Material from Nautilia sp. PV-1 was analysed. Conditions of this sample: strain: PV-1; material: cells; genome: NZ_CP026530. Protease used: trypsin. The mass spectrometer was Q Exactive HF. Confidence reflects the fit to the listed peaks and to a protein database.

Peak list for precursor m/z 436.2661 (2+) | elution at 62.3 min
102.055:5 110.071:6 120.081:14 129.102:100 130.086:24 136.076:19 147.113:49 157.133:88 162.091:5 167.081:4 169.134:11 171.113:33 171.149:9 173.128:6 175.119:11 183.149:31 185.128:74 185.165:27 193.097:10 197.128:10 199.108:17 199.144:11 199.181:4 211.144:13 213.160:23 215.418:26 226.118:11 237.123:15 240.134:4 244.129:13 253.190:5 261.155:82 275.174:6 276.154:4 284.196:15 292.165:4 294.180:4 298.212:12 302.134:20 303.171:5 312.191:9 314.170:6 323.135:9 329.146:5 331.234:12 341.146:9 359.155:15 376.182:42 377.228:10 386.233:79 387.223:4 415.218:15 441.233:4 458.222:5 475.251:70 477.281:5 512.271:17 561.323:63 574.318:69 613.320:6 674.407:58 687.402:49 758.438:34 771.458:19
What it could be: {"LAIVVDNK": "99%"}
Modified residues: none | Monoisotopic mass: 870.5175 Da | Matched intensity: 57% | Cleavages seen: 7 of 7 | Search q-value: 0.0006 | Measured neutral mass: 870.518 Da
Identified fragments:
147.113	y(1)
261.155	y(2)
376.182	y(3)
475.251	y(4)
574.318	y(5)
687.402	y(6)
758.438	y(7)
185.128	b(2)
298.212	b(3)
129.102	y(1)-H2O
130.086	y(1)-NH3
244.129	y(2)-NH3
359.155	y(3)-NH3
458.222	y(4)-NH3
157.133	a(2)
171.149	internal VV-CO
185.165	internal IV-CO
199.144	internal VV
213.160	internal IV
284.196	internal AIV
314.170	internal VVD
329.146	internal VDN